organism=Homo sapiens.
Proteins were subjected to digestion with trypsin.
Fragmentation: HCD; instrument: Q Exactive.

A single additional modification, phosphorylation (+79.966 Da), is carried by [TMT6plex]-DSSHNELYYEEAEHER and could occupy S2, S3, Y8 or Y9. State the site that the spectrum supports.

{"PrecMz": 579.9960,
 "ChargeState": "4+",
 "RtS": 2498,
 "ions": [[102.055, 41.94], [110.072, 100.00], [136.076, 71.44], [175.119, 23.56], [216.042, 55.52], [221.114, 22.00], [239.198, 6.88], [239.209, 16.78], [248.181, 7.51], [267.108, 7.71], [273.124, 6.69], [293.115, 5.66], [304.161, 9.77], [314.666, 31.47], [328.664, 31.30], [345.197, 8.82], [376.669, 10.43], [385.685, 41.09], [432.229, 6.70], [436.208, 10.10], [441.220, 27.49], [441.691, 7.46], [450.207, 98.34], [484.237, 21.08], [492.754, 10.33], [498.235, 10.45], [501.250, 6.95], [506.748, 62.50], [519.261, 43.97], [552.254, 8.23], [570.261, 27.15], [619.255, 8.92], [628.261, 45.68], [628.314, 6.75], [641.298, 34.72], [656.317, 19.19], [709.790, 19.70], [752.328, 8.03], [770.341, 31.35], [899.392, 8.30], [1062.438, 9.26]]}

On the basis of b8++ at 628.261 and y8 at 1062.438, the site that fits is Y8, not Y9. b6++ at 450.207, b7++ at 506.748 and b3 at 519.261 can be explained by Y8 but not by S3. b6++ at 450.207, b7++ at 506.748 and b3 at 519.261 will fit Y8 but will not fit S2. [TMT6plex]-DSSHNELY[Phospho]YEEAEHER, with Y8 as the site.

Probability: 0.95
Annotated peaks: {"y1": 175.12, "y2": 304.16, "y3": 441.22, "y3++": 221.11, "y4": 570.26, "y5": 641.30, "y6": 770.34, "y8": 1062.44, "b1": 345.20, "b2": 432.23, "b3": 519.26, "b4": 656.32, "b4++": 328.66, "b5++": 385.69, "b6++": 450.21, "b7++": 506.75, "b8++": 628.26, "b9++": 709.79, "y4-H2O": 552.25, "y6-H2O": 752.33, "y6-H2O++": 376.67, "b3-H2O": 501.25, "b6-NH3++": 441.69, "b7-NH3++": 498.24, "b8-H2O++": 619.26, "EH internal": 267.11, "YE internal": 293.12, "imm E": 102.06, "imm H": 110.07, "imm Y": 136.08, "imm Y(ph)": 216.04}